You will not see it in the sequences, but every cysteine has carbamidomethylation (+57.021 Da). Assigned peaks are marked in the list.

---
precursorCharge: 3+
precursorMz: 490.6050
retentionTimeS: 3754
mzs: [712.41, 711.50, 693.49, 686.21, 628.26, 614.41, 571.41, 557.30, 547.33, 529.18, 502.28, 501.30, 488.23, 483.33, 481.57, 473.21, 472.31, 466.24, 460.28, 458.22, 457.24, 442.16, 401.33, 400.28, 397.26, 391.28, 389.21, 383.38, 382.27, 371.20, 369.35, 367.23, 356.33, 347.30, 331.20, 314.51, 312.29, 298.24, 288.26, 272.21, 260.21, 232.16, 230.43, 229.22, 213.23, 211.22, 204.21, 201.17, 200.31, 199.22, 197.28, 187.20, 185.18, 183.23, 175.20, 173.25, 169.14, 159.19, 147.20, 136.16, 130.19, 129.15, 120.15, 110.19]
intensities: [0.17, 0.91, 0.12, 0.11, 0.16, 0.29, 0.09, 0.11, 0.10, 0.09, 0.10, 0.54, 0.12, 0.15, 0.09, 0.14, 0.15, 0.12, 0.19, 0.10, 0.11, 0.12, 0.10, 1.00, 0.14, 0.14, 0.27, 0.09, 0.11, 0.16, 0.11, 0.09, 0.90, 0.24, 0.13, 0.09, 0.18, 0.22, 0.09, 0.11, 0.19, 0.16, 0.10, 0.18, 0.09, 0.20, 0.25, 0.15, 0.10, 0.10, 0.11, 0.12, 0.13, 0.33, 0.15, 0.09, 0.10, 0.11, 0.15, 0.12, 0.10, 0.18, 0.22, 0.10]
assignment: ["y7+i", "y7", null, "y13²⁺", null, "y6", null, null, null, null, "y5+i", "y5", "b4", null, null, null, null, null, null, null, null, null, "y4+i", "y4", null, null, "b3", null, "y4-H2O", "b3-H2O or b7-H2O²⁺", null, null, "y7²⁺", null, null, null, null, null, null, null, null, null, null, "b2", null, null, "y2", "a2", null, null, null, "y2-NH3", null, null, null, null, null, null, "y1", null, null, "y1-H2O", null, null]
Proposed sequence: VECVASLPLTPVGK
Probability correct: 0.99
Also possible: none found
Mods: only the fixed ones | Elemental formula: C65H112N16O20S | Precursor error: -1.9 ppm | Explained intensity: 49% | Cleavages seen: 10 of 13 | Precursor neutral mass: 1468.793 Da

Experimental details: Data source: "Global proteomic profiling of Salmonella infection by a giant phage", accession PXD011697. The enzyme used for digestion was trypsin. The mass spectrometer was Orbitrap Fusion Lumos. Fragment masses are of low resolution, good to about 0.5 m/z.